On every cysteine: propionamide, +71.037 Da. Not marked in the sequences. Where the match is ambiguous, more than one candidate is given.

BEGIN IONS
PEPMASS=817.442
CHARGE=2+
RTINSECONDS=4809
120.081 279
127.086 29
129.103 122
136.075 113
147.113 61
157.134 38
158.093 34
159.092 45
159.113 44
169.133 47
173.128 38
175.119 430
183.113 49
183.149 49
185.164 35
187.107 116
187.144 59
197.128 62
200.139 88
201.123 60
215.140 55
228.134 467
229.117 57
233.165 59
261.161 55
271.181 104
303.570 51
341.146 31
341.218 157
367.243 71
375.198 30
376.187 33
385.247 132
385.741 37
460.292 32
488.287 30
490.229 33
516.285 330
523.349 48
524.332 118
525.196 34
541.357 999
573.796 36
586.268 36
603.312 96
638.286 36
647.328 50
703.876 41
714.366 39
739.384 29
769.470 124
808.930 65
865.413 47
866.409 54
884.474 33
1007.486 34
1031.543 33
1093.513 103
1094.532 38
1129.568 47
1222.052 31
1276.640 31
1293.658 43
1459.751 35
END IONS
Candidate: LNIFDFDIDPLRR 0.99
Chemical formula: C75H116N20O21
Explained intensity: 71%
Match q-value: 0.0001
From protein: Sodium-coupled monocarboxylate transporter 2 (SLC5A12, A7MBD8)
Species: Bos taurus
Precursor neutral mass: 1632.869 Da
Marked peaks: y4 (541.357); b2 (228.134); y1 (175.119); y8++ (516.285); imm. F (120.081); b3 (341.218); y6 (769.470); y4-NH3 (524.332); b9 (1093.513); b5 (603.312); a2 (200.139); internal PLR (367.243); precursor-NH3++ (808.930); internal DI-CO (201.123); internal IF-CO (233.165); internal DI (229.117); internal IF (261.161); y10++ (647.328); y4-H2O (523.349); b7 (865.413); y9-NH3 (1129.568); y10 (1293.658); y11++ (703.876); y9++ (573.796); b12 (1459.751); internal FDFD (525.196); y1-NH3 (158.093); internal IFD (376.187); internal NIFD (490.229); a4 (460.292); y10-NH3 (1276.640); b4 (488.287)

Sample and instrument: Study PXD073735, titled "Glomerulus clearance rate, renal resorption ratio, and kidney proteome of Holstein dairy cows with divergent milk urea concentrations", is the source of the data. The sample was prepared from Bos taurus. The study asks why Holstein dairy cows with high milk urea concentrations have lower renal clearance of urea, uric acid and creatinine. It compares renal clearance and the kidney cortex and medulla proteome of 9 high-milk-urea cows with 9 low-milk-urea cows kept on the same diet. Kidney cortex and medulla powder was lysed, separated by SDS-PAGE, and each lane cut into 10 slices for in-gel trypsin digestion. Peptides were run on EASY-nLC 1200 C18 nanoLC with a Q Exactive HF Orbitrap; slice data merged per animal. Experimental condition: strain: German Holstein; material: kidney cortex and medulla; medium: total mixed ration, 15% crude protein. Digestion enzyme: trypsin. Data were collected on Q Exactive HF.